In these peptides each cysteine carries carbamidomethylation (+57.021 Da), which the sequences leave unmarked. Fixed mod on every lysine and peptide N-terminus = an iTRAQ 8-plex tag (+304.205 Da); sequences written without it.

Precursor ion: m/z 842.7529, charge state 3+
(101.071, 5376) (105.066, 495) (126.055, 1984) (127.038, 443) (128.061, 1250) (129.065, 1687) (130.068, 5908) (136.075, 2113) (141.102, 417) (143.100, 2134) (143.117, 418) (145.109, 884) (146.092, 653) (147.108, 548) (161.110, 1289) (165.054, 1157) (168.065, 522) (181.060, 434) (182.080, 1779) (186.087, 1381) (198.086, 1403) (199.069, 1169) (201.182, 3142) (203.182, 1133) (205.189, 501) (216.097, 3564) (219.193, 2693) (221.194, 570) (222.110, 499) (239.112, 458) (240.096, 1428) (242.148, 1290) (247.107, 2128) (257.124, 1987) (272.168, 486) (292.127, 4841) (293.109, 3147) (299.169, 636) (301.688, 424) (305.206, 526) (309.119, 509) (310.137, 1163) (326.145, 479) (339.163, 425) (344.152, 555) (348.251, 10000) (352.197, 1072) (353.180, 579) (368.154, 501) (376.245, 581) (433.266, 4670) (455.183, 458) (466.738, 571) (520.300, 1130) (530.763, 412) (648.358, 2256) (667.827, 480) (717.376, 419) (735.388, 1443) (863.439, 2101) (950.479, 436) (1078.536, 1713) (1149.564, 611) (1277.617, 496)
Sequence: QSQSQSQAQGLGQSQQQIQY
Match probability: 0.99
Chemical formula: C97[13C]7H168N33[15N]O39; Error: -1.8 ppm; Explained intensity: 39%; Backbone bonds with an ion: 11 of 19; Measured neutral mass: 2525.237 Da; Specificity: one end was not made by the enzyme
Ion assignments:
m/z 101.071: immonium Q
m/z 136.075: immonium Y
m/z 182.080: y1
m/z 257.124: int AQG
m/z 292.127: y2-H2O
m/z 293.109: y2-NH3
m/z 299.169: int QGL
m/z 310.137: y2
m/z 326.145: int QSQ-H2O
m/z 344.152: int QSQ
m/z 433.266: b1
m/z 520.300: b2
m/z 648.358: b3
m/z 717.376: b4-H2O
m/z 735.388: b4
m/z 863.439: b5
m/z 950.479: b6
m/z 1078.536: b7
m/z 1149.564: b8
m/z 1277.617: b9

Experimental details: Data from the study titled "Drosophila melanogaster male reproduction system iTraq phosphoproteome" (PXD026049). Organism(s): Drosophila melanogaster. Male reproductive systems (testis, accessory gland, ejaculatory duct and bulb) dissected; proteins extracted, digested, iTRAQ-labelled, phosphopeptides enriched with TiO2; LC-MS/MS on Q Exactive HF. Experimental condition: material: male reproductive system (testis, accessory gland, ejaculatory duct, ejaculatory bulb); extract: TiO2 phosphopeptide enrichment; mixed conditions: Wolbachia wMel-infected and uninfected males, 3 replicates each. The enzyme used for digestion was trypsin. The spectra come from Q Exactive HF, and fragmentation was by HCD.